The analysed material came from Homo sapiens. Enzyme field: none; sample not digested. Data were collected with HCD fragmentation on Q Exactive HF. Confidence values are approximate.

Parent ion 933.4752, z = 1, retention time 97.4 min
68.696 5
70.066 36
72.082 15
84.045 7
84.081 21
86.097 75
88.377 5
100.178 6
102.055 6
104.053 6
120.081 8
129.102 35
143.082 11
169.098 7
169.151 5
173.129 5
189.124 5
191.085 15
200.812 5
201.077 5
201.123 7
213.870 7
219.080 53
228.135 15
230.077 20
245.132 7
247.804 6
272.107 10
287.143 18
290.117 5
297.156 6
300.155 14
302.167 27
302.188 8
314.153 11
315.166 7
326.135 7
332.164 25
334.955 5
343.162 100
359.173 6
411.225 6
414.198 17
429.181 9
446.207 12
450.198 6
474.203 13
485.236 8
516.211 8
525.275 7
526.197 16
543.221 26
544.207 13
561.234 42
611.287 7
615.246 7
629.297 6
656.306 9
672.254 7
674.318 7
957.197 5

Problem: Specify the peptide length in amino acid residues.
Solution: It has 9 residues.

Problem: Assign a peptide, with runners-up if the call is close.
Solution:
1. SMLNDIAAV: 98%

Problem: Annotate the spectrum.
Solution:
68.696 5 none
70.066 36 none
72.082 15 imm. V
84.045 7 none
84.081 21 none
86.097 75 imm. L/I
88.377 5 none
100.178 6 none
102.055 6 none
104.053 6 imm. M
120.081 8 none
129.102 35 none
143.082 11 none
169.098 7 none
169.151 5 none
173.129 5 none
189.124 5 y2
191.085 15 a2
200.812 5 none
201.077 5 none
201.123 7 none
213.870 7 none
219.080 53 b2
228.135 15 none
230.077 20 none
245.132 7 none
247.804 6 none
272.107 10 none
287.143 18 none
290.117 5 none
297.156 6 none
300.155 14 internal DIA
302.167 27 none
302.188 8 none
314.153 11 none
315.166 7 none
326.135 7 none
332.164 25 b3
334.955 5 none
343.162 100 internal LND
359.173 6 internal MLN
411.225 6 none
414.198 17 internal NDIA
429.181 9 b4-17
446.207 12 b4
450.198 6 none
474.203 13 internal MLND
485.236 8 none
516.211 8 none
525.275 7 none
526.197 16 none
543.221 26 b5-18
544.207 13 b5-17
561.234 42 b5
611.287 7 none
615.246 7 none
629.297 6 none
656.306 9 b6-18
672.254 7 none
674.318 7 b6
957.197 5 none